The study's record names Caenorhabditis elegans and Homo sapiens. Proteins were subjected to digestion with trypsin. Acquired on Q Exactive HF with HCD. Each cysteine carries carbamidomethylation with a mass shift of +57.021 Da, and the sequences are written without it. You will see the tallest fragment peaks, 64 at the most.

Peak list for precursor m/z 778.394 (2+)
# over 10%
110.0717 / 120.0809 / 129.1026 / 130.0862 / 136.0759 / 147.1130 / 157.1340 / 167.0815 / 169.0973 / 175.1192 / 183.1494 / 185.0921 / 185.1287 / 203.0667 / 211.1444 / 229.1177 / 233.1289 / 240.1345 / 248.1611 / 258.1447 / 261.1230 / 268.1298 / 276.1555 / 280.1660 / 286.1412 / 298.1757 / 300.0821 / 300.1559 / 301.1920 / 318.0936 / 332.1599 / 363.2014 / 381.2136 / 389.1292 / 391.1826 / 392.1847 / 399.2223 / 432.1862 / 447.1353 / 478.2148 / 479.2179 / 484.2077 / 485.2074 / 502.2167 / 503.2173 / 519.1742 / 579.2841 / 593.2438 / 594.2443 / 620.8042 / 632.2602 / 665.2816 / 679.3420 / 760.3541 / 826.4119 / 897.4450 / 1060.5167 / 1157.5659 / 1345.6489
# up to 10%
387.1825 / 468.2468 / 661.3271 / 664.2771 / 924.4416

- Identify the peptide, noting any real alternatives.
  #1 LPSTPYAFPNGYTK - 99%

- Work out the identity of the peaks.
    120.0809 imm F
  129.1026 y1-H2O
  130.0862 y1-NH3
  136.0759 imm Y
  147.1130 y1
  183.1494 a2
  211.1444 b2
  248.1611 y2
  268.1298 PST-H2O internal
  280.1660 b3-H2O
  286.1412 PST internal
  298.1757 b3
  332.1599 PYA internal
  381.2136 b4-H2O
  399.2223 b4
  432.1862 PNGY internal
  468.2468 y4
  579.2841 y10 2+
  620.8042 y11-H2O 2+
  661.3271 y6-H2O
  679.3420 y6
  826.4119 y7
  897.4450 y8
  1060.5167 y9
  1157.5659 y10
  1345.6489 y12

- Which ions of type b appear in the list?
  b2, b3 and b4.

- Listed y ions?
  y1, y2, y4, y6, y7, y8, y9, y10 and y12.